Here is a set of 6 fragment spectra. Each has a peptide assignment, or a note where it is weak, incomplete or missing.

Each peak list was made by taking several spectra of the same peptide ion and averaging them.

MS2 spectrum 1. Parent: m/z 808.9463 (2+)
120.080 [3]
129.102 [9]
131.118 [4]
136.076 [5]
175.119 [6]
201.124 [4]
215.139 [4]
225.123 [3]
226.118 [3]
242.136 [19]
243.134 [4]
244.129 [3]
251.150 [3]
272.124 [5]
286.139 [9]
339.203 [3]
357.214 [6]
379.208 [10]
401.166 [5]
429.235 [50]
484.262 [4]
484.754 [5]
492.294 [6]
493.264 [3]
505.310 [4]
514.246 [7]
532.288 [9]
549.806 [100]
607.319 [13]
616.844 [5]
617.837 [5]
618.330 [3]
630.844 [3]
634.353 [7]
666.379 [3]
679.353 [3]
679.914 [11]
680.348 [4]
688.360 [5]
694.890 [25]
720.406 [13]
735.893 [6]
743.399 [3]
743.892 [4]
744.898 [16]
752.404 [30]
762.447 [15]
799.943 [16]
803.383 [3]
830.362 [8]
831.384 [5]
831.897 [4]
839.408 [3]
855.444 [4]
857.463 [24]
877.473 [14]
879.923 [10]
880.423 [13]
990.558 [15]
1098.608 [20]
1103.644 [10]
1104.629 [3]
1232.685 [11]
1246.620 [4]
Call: LN[Deamidated]GVELLDKETTRK
Confidence: firm, 99%
Competing matches: none
Interpreted peaks:
mz,ion
752.40,y13++
694.89,y12++
799.94,precursor-H2O++
762.45,y6
990.56,y8
877.47,y7
607.32,b11++
1232.69,y10
1103.64,y9
129.10,y1-H2O
286.14,b3
514.25,b5
634.35,y5
357.21,int(LDK)
735.89,b13++
616.84,y10++
272.12,int(N[Deamidated]GV)
401.17,int(N[Deamidated]GVE)
201.12,a2
855.44,b8
505.31,y4
743.89,y13-NH3++
743.40,y13-H2O++
666.38,y11++

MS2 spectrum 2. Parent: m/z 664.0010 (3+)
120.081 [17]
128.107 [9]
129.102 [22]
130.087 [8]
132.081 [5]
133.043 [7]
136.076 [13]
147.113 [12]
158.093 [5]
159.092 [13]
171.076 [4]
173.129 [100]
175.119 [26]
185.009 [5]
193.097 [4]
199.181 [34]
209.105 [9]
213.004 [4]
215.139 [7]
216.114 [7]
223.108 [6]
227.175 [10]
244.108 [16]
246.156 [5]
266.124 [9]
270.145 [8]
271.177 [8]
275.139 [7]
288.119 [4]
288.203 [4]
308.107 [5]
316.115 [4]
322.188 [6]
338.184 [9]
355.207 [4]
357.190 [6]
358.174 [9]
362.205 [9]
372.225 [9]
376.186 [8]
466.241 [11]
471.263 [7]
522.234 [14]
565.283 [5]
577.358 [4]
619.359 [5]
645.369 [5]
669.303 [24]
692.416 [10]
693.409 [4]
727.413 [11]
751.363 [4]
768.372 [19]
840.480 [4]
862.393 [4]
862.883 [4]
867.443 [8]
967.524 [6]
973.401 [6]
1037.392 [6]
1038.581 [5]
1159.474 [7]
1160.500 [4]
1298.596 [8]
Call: LLSLHQPSSC[Carbamidomethyl]VVFC[Carbamidomethyl]NTK
Confidence: firm, 99%
Competing matches: none
Interpreted peaks:
mz,ion
199.18,a2
669.30,y5
129.10,y1-H2O
768.37,y6
120.08,immonium F
522.23,y4
147.11,y1
466.24,int(SLHQ)
227.18,b2
692.42,b6
362.21,y3
338.18,int(SLH)
1298.60,y11
130.09,y1-NH3
867.44,y7
133.04,immonium C(cam)
693.41,b6 iso1

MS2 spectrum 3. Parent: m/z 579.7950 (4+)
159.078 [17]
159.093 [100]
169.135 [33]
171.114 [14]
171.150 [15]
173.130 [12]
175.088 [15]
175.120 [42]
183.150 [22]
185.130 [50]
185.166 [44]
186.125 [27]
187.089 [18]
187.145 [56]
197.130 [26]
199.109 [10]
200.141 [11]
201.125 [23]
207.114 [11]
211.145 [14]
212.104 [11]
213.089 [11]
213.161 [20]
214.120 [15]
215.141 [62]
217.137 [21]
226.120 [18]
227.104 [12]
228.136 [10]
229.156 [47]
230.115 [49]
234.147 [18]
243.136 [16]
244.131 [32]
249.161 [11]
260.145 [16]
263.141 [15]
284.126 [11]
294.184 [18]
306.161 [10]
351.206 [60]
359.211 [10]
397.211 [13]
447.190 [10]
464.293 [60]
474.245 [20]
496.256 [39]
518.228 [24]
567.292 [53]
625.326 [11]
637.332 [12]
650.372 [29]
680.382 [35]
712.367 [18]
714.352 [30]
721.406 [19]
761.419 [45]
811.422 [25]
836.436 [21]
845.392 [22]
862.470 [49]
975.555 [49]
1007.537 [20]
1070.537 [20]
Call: MKVDIDTSDKLYADAWLGFK
Confidence: firm, 99%
Competing matches: none
Interpreted peaks:
mz,ion
159.09,immonium W
351.21,y3
464.29,y4
567.29,b10++
650.37,y5
836.44,y7
474.25,b4
1070.54,y9
721.41,y6
294.18,y2
260.15,b2
359.21,b3

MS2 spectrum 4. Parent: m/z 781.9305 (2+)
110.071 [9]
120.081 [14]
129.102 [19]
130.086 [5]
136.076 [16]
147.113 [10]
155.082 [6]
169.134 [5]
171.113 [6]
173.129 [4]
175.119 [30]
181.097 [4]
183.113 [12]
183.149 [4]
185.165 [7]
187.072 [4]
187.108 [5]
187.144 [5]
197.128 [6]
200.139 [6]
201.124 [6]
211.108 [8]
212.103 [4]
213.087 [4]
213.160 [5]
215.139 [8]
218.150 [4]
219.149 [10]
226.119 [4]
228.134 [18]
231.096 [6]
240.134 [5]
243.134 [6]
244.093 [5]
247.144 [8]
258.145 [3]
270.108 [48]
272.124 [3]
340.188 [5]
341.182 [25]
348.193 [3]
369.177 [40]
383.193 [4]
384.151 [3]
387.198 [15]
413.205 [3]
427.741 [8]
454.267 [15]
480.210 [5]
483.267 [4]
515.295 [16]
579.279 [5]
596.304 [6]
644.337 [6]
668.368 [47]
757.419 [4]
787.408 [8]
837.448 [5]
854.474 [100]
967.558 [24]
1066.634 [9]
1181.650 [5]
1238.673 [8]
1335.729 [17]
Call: LNPGDVLPIEKPDR
Confidence: firm, 99%
Competing matches: none
Interpreted peaks:
mz,ion
854.47,y7
270.11,int(PGD)
668.37,y12++
369.18,int(PGDV)
175.12,y1
341.18,int(KPD)
967.56,y8
228.13,b2
1335.73,y12
515.30,y4
387.20,y3
1066.63,y9
215.14,int(IE-CO)
211.11,b2-NH3
1238.67,y11
427.74,y7++
185.17,int(VL-CO)
200.14,a2
243.13,int(IE)
644.34,y5
596.30,b6
155.08,int(PG)
213.16,int(VL)
579.28,b6-NH3
1181.65,y10
480.21,b5-NH3
837.45,y7-NH3
240.13,int(EK-H2O)
340.19,int(PIE)
212.10,int(NP)
757.42,y6
213.09,int(PD)
258.15,int(EK)
272.12,int(GDV)
384.15,int(NPGD)

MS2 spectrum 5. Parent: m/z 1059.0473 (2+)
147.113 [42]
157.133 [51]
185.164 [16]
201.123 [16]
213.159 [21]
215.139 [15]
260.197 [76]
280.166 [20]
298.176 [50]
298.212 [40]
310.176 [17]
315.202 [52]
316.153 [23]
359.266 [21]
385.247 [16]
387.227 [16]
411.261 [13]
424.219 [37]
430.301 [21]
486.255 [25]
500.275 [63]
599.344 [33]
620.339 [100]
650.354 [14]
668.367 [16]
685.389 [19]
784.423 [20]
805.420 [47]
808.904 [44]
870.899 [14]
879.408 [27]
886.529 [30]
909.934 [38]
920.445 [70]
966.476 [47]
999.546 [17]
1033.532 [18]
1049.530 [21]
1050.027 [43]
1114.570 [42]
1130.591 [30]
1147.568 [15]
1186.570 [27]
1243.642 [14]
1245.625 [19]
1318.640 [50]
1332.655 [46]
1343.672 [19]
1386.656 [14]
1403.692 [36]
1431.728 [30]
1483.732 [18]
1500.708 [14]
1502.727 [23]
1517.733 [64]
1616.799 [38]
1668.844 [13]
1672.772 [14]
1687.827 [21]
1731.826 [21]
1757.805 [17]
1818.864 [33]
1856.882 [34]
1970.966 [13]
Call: LTTIAN[Deamidated]ALGNNIN[Deamidated]GQPVNYK
Confidence: firm, 99%
Competing matches: none
Interpreted peaks:
mz,ion
620.34,y5
920.45,y8
1318.64,y12
298.18,b3-H2O
805.42,y7
147.11,y1
424.22,y3
1431.73,y13
1033.53,y9
310.18,y2
668.37,b7-H2O
387.23,int(TTIA)
215.14,b2
1147.57,y10
1970.97,b19
411.26,b4-H2O

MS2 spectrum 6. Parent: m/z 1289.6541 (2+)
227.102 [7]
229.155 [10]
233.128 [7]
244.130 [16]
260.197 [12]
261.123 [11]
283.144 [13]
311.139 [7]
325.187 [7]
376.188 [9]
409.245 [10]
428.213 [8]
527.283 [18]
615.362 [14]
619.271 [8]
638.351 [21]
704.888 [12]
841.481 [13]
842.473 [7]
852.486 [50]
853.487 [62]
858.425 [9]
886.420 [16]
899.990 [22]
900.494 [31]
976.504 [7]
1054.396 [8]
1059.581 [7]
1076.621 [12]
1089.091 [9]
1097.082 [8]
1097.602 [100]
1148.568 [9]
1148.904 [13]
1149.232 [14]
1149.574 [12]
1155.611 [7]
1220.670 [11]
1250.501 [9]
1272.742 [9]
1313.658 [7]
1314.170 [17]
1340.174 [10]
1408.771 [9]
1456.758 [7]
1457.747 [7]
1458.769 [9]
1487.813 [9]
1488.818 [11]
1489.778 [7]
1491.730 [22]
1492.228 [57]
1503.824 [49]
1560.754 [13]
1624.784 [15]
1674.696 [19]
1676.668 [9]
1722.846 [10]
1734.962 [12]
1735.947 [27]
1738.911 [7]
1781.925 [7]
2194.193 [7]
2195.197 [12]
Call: MNEEVEIFVGPRPEQYTWILK
Confidence: tentative, 60%
Competing matches: anything else (tentative, 40%)
Interpreted peaks:
mz,ion
1149.57,b10 iso1
260.20,y2
1488.82,y12 iso1
1487.81,y12
1148.57,b10

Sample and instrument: Sample from Escherichia coli. Acquired with HCD fragmentation.